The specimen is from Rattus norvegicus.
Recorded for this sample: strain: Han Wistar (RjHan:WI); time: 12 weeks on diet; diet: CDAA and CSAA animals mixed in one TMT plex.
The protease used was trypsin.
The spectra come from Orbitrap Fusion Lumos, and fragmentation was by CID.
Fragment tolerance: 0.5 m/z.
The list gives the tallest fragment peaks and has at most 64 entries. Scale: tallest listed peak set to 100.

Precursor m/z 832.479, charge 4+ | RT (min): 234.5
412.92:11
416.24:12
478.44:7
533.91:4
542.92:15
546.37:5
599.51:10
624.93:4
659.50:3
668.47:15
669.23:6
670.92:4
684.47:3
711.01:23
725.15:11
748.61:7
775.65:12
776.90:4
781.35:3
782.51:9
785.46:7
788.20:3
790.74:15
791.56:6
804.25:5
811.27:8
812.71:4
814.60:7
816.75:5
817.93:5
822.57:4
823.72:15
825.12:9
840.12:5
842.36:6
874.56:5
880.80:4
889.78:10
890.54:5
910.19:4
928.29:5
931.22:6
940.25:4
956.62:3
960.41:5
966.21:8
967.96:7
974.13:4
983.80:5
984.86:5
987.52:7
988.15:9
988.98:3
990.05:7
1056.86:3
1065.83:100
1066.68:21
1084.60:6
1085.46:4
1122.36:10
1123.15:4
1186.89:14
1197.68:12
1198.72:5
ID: [TMT6plex]-SVPGNTGLELPVDAVVTLSQHPNIIGLK[TMT6plex] (prob. 99%)
PTMs: a TMT 6/10/11-plex tag on the N-terminus and a TMT 6/10/11-plex tag on K28
Theoretical neutral mass: 3325.9015 Da
Matched intensity: 55%
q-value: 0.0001
Protein match: 4-hydroxy-2-oxoglutarate aldolase, mitochondrial (Hoga1, A6JHA2)
Observed mass: 3325.887 Da
Peak identities: y3 (546.37), y4 (659.50), y10 2+ (668.47), y11 2+ (725.15), y12 2+ (775.65), y13 2+ (825.12), y14 2+ (874.56), y15 2+ (910.19), y18 2+ (1065.83), y18 3+ (711.01), y19 2+ (1122.36), y20 2+ (1186.89), b2 (416.24), b5 (684.47), b6 (785.46), b9 (1084.60), b9 2+ (542.92), b10 (1197.68), b10 2+ (599.51), b14 2+ (790.74), b16 2+ (889.78), b9 isotope (1085.46), b10 isotope (1198.72)